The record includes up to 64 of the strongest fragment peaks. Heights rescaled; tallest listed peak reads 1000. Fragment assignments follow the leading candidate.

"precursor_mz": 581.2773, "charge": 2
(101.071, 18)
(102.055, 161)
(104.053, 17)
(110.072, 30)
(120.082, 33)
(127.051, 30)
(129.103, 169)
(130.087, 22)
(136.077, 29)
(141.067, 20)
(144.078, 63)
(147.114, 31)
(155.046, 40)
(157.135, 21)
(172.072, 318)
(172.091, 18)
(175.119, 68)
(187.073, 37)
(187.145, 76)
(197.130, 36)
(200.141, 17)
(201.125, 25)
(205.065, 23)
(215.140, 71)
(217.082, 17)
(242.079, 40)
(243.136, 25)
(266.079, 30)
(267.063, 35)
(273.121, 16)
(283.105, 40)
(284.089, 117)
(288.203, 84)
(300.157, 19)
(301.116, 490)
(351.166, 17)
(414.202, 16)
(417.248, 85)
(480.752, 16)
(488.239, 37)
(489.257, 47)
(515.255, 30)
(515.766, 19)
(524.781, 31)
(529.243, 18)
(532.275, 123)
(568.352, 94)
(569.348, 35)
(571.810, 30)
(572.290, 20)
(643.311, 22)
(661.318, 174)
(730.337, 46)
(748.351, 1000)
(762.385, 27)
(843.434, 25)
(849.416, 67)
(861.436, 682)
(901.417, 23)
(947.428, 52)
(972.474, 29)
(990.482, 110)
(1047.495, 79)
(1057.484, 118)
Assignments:
ion	m/z
y1 +R	175.12
y2 +L	288.20
y3 +E	417.25
y4 +D	532.28
y5 +E	661.32
y6 +S	748.35
y7 +I	861.44
y8 +E	990.48
y9 +G	1047.50
b2 +NG	172.07
b3 +E	301.12
b4 +I	414.20
y5-H2O	643.31
y6-H2O	730.34
y8-H2O	972.47
b2-NH3	155.05
b3-H2O	283.11
b3-NH3	284.09
a2	144.08
a3	273.12
int. GE	187.07
int. IS	201.13
int. EI-CO	215.14
int. SE	217.08
int. EI	243.14
int. GEI	300.16
Imm-E	102.06
Proposed peptide: NGEISEDELR (0.99)
PTMs: none
Backbone bonds with an ion: 9 of 9
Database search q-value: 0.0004

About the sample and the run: Material from Desulfofundulus sp. TPOSR was analysed. Experimental condition: strain: TPOSR (DSM 110707); genome: GCF_011393055.1; material: cells; treatment: methanol (20 mM) as electron donor; time: mid-exponential phase. Digestion was done with trypsin. Which instrument and fragmentation? Orbitrap Exploris 480 and HCD.